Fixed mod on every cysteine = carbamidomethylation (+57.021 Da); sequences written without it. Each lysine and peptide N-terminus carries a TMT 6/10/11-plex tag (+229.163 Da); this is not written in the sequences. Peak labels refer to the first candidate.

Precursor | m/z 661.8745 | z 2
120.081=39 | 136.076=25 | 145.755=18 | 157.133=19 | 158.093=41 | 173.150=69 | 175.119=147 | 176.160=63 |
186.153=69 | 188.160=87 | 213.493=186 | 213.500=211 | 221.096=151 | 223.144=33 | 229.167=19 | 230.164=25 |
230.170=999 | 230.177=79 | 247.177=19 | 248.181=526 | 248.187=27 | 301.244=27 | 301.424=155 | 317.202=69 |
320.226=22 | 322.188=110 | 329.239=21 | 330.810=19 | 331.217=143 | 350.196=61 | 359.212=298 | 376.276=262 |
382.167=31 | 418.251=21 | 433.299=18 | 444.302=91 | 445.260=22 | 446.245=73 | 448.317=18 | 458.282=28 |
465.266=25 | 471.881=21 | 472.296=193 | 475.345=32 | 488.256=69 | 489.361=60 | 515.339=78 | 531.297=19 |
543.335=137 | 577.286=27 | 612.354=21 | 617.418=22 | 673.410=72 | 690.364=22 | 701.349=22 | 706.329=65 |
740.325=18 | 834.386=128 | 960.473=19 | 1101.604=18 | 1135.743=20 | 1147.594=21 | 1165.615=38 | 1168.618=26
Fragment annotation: y(1) +K 376.276, y(2) +L 489.361, y(3) +Q 617.418, b(1) +S 317.202, b(2) +E 446.245, b(3) +M 577.286, b(4) +E 706.329, b(5) +Q 834.386, a(2) 418.251, whole tag 230.170
Peptide candidates:
#1 SEMEQLK [highly likely, 90%]
Modified residues: only the fixed ones; Intensity explained: 31%; From protein: Protein bicaudal D homolog 2 (Bicd2, Q921C5); Position in protein: 73-79; Protein's organism: Mus musculus; Stretches of unproven order: none

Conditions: Sample origin: Mus musculus. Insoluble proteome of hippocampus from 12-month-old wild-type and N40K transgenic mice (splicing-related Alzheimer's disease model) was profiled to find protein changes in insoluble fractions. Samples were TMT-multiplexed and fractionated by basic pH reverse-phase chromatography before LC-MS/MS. The sample: run type: fraction series; material: hippocampus; time: 12 months of age; extract: RIPA-insoluble fraction (8 M urea, 2% SDS); tmt mix: wild type and N40K transgenic; fraction: 34. The digesting enzyme was trypsin. Instrument: Q Exactive HF (fragmentation by HCD).